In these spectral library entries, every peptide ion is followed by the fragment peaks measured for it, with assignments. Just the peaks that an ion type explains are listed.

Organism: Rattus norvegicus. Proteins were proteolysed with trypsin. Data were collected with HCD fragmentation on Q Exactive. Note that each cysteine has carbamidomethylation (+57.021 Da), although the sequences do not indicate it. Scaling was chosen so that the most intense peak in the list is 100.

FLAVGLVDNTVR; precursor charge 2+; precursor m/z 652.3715
143.118 <18> int(AV-CO)
157.133 <7> int(LA-CO)
171.113 <9> int(AV)
173.129 <5> int(TV-CO)
175.119 <28> y1
183.114 <4> int(TV-H2O)
185.129 <6> int(LA)
185.165 <12> int(LV-CO)
201.124 <8> int(TV)
213.160 <9> int(LV)
228.134 <11> int(AVG)
233.165 <81> a2
261.160 <81> b2
332.197 <43> b3
489.279 <18> y4
604.303 <16> y5
703.375 <26> y6
816.452 <8> y7
873.479 <100> y8
972.546 <36> y9
1043.586 <58> y10
Estimated confidence: 0.99

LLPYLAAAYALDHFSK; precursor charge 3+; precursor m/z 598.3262
143.081 <11> int(AA)
157.133 <7> int(LA-CO)
185.129 <19> int(LA)
199.181 <100> a2
227.176 <23> b2
233.129 <99> int(PY-CO)
249.160 <15> int(YL-CO)
256.166 <13> int(LAA)
261.124 <89> int(PY)
277.156 <13> int(YL)
285.133 <6> int(HF)
374.207 <38> int(LPY)
381.215 <12> y3
400.161 <8> int(DHF)
445.244 <25> int(PYLA)
516.281 <18> int(PYLAA)
518.272 <23> y4
587.316 <25> int(PYLAAA)
633.296 <25> y5
746.377 <22> y6
817.424 <31> y7
980.471 <27> y8
1051.517 <25> y9
1122.556 <23> y10
1193.600 <28> y11
1306.669 <18> y12
Estimated confidence: 0.99